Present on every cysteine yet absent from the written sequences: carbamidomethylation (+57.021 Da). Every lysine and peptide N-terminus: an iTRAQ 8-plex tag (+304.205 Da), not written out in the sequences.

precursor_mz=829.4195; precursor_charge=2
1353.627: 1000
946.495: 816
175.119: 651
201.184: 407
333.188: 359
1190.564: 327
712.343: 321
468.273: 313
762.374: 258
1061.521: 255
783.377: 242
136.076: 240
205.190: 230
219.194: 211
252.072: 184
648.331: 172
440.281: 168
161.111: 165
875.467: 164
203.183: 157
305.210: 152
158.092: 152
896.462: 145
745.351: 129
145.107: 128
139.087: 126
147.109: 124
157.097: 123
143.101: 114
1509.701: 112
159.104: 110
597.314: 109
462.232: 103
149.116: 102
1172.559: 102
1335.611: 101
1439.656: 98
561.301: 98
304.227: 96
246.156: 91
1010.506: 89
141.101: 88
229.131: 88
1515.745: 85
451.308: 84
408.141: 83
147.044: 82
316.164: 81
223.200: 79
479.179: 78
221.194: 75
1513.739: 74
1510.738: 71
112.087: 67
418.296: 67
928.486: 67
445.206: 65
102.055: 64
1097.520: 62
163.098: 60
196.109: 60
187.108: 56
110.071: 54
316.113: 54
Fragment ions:
mz,ion
102.055,immonium E
112.087,immonium R-NH3
136.076,immonium Y
158.092,y1-NH3
175.119,y1
187.108,SV internal
229.131,y2-NH3
246.156,y2
305.210,cleaved tag
316.113,EDA internal
316.164,y3-NH3
333.188,y3
440.281,a1
445.206,y4-NH3
462.232,y4
468.273,b1
561.301,y5
597.314,b2
648.331,y6
712.343,b3
745.351,y7-NH3
762.374,y7
783.377,b4
875.467,y8
896.462,b5
928.486,y9-H2O
946.495,y9
1010.506,b6
1061.521,y10
1097.520,b7
1172.559,y11-H2O
1190.564,y11
Candidate sequences:
1) YEDALNSVQ(deam)SAR, probability 99%
Modified residues: deamidation on Q9
Elemental formula: C63[13C]7H112N19[15N]O26
Share of listed intensity explained: 57%
Protein: 60 kDa chaperonin (PTTT1_LOCUS29181, A0A8J9X3L6)
Taxon: Phaeodactylum tricornutum
Observed mass: 1656.824 Da
Stretches of unproven order: none

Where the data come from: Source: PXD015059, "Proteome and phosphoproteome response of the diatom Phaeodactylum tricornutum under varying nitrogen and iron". Species: Phaeodactylum tricornutum. Digestion enzyme: trypsin. Mass spectrometer used: LTQ Orbitrap Velos.